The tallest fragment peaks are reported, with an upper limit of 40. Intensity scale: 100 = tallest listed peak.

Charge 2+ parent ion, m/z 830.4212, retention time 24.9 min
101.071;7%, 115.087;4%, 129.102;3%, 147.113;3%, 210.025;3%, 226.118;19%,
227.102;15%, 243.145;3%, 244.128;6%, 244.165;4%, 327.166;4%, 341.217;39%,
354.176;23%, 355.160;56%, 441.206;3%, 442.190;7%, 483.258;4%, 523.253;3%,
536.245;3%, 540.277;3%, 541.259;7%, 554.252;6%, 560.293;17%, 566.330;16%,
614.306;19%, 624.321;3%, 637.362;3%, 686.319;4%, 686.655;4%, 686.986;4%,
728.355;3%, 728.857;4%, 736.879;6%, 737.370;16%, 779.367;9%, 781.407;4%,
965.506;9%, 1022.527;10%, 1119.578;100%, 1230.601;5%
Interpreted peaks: 1119.578: y12, 355.160: internal PQ[+0.9840]Q, 341.217: y3, 226.118: internal QP, 560.293: y12++, 737.370: y15++, 566.330: y5, 227.102: internal PQ[+0.9840], 1022.527: y11, 965.506: y10, 442.190: internal SPQ[+0.9840]Q, 101.071: imm Q, 541.259: b5, 1230.601: y13-NH3, 244.165: y2, 483.258: y10++, 728.857: y15-NH3++, 147.113: y1, 637.362: y6, 523.253: b5-H2O, 624.321: y13++, 129.102: y1-H2O
Leading candidate: VSPQ[+0.9840]QPGPSGSAPQPPK
ID confidence: 0.85
Next best: VSPQQ[+0.9840]PGPSGSAPQPPK (0.10)
The doubt is over which residue is modified.
PTMs: deamidation on Q4
Error: +0.9 ppm
Explained intensity: 76%
Backbone bonds with an ion: 10 of 16
Protein match: Axonemal dynein light intermediate polypeptide 1 (DNALI1, O14645)
Location: 33-49
Protein's organism: Homo sapiens
Order taken from the database: V1-S2, P3-Q4, P8-S11, P13-Q14

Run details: Sampled organism(s): Homo sapiens. Sample details: material: ejaculated spermatozoa. The proteins had been digested by trypsin. The data were collected using HCD fragmentation.